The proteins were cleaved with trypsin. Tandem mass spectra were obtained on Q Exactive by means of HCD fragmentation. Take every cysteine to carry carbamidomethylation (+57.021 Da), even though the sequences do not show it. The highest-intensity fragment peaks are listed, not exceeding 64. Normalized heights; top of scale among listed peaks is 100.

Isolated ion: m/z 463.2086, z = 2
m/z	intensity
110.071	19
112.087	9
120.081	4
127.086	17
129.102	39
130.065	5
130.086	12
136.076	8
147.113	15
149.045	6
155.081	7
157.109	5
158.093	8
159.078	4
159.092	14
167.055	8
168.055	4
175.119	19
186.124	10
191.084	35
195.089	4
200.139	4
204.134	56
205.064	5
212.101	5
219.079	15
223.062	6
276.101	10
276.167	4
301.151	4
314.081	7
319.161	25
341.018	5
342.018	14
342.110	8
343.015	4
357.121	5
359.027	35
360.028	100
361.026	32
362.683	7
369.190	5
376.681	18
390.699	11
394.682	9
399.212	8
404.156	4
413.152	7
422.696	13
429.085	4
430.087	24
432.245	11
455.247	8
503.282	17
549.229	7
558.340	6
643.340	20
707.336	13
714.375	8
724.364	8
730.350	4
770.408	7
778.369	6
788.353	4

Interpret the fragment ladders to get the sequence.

The precursor, m/z 463.2086 with charge state 2+, has neutral mass 924.403 Da.

y series, C-terminal end first, starting from the mass of water plus a proton (19.018):
y1 147.113: +128.095 = K
y2 204.134: +57.021 = G
y3 319.161: +115.027 = D
y4 432.245: +113.084 = L/I
y5 503.282: +71.037 = A
y7 707.336: +204.054 = a gap that fits G + M(+15.99) (order open)
y8 778.369: +71.033 = A
MH+ exceeds the last y ion by 147.04, corresponding to M(+15.99)

Stepping through the b ions from the N-terminus, beginning from a proton (1.007):
b2 219.079: +218.072 = a gap that fits A + M(+15.99), or M + S (order open)
b3 276.101: +57.022 = G

Across the two ladders, b 276.101 to the complement of y 503.282: 147.03 = M(+15.99)

matched_peptide = M(ox)AGM(ox)AIDGK; calculated_mass = 924.404 Da. Telling L from I takes more than these masses.

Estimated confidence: 99%
Matched peaks: y1+ = 147.11, y2+ = 204.13, y3+ = 319.16, y4+ = 432.25, y5+ = 503.28, y7+ = 707.34, y8+ = 778.37, b2+ = 219.08, b3+ = 276.10, y1-H2O+ = 129.10, y1-NH3+ = 130.09, y2-H2O+ = 186.12, y3-H2O+ = 301.15, y7-CH4SO+ = 643.34, y8-CH4SO+ = 714.38, b2-CH4SO+ = 155.08, b3-CH4SO+ = 212.10, a2+ = 191.08